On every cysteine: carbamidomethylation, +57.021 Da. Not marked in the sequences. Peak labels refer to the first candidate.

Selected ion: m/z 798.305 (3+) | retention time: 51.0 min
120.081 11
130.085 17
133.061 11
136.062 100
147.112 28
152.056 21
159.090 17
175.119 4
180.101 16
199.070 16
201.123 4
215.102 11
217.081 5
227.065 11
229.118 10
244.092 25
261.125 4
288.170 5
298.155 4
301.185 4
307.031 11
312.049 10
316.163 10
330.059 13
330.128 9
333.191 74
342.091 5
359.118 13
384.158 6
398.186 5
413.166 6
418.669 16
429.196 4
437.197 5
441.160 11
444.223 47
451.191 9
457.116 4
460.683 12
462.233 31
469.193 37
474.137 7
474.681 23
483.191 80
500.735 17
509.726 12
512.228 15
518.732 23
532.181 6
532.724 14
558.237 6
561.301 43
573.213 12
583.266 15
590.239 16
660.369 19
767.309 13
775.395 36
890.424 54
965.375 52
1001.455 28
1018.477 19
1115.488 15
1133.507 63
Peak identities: 147.112 y1+ | 333.191 y2+ | 462.233 y3+ | 561.301 y4+ | 660.369 y5+ | 775.395 y6+ | 890.424 y7+ | 1018.477 y8+ | 1133.507 y9+ | 261.125 b2+ | 398.186 b3+ | 512.228 b4+ | 583.266 b5+ | 130.085 y1-NH3+ | 316.163 y2-NH3+ | 444.223 y3-H2O+ | 437.197 y7-NH3++ | 1001.455 y8-NH3+ | 500.735 y8-H2O++ | 1115.488 y9-H2O+ | 767.309 b7-H3PO4+ | 384.158 b7-H3PO4++ | 532.181 b9-H3PO4++ | 201.123 int(EV-CO) | 215.102 int(VD) | 229.118 int(EV) | 244.092 int(DQ) | 330.128 int(DDV) | 359.118 int(DQD) | 429.196 int(DDVV) | 159.090 W immonium
Best candidate: LM(+15.99)HNAS(+79.97)DS(+79.97)EVDQDDVVEWK [0.99]
Modified residues: oxidation on M2, phosphorylation on S6 and phosphorylation on S8 | Molecular formula: C93H143N25O43P2S | Monoisotopic mass: 2391.8968 Da | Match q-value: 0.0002 | Protein: Activity-dependent neuroprotector homeobox protein (ADNP, Q9H2P0) | Species: Homo sapiens | Order taken from the database: L1-M2, S6-V10

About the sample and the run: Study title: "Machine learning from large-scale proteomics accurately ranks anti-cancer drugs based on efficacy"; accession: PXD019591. Sample origin: Homo sapiens. Sample details: material: cancer cell line. Proteolysis: trypsin. Data acquired on Q Exactive Plus.